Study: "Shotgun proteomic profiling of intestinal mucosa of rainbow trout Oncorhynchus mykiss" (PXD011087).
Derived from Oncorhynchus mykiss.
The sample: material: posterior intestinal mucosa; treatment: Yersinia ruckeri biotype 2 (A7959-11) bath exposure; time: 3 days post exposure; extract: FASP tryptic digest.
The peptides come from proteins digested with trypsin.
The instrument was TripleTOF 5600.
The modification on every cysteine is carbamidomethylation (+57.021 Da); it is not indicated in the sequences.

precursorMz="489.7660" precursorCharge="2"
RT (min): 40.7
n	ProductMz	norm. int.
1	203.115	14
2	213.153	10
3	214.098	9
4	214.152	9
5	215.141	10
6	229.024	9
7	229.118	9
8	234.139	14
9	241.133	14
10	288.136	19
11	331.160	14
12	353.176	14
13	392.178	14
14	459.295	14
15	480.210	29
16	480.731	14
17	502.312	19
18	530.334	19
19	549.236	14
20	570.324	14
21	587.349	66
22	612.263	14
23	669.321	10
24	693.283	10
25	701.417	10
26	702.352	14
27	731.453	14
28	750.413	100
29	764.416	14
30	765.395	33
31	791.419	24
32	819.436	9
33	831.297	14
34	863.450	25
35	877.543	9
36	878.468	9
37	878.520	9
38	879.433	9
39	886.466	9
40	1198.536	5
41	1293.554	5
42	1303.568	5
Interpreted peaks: 459.30 [y4], 530.33 [y5 +A], 587.35 [y6 +G], 750.41 [y7 +Y], 229.12 [b2 +DL], 392.18 [b3 +Y], 570.32 [y6-NH3]
First choice: DLYGAQALK, probability 99%
Formula: C44H71N11O14
Calculated monoisotopic mass: 977.5182 Da
Mass error: -0.8 ppm
Explained intensity: 34%
Bonds covered: 4 of 8
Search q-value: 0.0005
Source protein: Zgc:158868 (zgc:158868, A0A060WUA4)
Order not fixed by the main ion series: D1-L2, Q6-K9